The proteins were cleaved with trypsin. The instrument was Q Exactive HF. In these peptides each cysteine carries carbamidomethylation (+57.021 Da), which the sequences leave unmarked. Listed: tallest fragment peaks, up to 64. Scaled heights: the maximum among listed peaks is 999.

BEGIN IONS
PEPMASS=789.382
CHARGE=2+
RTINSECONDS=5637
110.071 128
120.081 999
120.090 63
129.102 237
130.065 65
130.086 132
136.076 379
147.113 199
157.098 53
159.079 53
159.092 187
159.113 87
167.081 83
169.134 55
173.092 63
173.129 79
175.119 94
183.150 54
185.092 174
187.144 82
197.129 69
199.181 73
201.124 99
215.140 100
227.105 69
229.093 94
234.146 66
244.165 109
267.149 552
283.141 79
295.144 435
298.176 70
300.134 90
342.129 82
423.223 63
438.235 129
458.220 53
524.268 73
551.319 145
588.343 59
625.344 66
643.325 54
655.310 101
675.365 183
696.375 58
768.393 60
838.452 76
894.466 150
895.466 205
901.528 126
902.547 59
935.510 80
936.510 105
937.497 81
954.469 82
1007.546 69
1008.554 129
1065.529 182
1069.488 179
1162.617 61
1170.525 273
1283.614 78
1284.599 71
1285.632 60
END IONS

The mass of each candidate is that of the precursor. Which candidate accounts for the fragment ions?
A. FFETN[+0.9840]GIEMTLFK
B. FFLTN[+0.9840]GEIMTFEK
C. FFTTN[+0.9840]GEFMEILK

Option B, FFLTN[+0.9840]GEIMTFEK. The b and y ion matches total 5 for A, 10 for B and 3 for C.

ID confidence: very strong
Fragment ions:
147.113	y1
423.223	y3
524.268	y4
655.310	y5
768.393	y6
954.469	y8
1069.488	y9
1170.525	y10
1283.614	y11
295.144	b2
129.102	y1-H2O
130.086	y1-NH3
1284.599	b11-H2O
267.149	a2
120.081	imm(F)